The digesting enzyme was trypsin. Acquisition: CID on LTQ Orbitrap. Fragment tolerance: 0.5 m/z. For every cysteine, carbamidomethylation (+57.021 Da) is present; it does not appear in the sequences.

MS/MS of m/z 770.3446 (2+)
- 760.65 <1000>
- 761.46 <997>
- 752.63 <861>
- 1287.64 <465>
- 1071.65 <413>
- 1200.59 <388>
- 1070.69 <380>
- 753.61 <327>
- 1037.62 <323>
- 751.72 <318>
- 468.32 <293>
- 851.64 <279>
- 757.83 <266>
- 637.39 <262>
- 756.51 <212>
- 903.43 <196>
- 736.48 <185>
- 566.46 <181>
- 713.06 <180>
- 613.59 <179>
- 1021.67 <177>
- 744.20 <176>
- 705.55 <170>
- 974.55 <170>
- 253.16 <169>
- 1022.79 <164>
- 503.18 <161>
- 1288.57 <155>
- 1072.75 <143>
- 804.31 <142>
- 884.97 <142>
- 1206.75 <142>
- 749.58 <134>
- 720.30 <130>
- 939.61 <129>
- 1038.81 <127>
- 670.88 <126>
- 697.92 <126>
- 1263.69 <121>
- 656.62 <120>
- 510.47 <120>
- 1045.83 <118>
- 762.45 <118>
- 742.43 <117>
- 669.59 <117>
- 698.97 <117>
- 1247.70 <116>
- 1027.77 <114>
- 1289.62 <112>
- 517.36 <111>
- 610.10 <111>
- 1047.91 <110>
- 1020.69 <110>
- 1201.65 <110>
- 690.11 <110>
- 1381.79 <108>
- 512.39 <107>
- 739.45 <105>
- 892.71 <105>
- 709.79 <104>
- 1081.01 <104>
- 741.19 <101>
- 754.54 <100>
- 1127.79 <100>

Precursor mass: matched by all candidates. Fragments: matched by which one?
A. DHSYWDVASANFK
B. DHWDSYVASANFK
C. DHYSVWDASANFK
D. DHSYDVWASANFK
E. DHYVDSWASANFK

DHSYWDVASANFK, labeled A. b and y ions that find a matching peak: 13 for A, 9 for B, 10 for C, 10 for D and 7 for E.

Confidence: 0.99
Annotation:
m/z 1287.64: y11
m/z 1200.59: y10
m/z 1037.62: y9
m/z 851.64: y8
m/z 637.39: y6
m/z 903.43: b7
m/z 736.48: y7
m/z 566.46: y5
m/z 713.06: y12++
m/z 974.55: b8
m/z 253.16: b2
m/z 503.18: b4
m/z 1288.57: y11 isotope
m/z 804.31: b6
m/z 1038.81: y9 isotope
m/z 1201.65: y10 isotope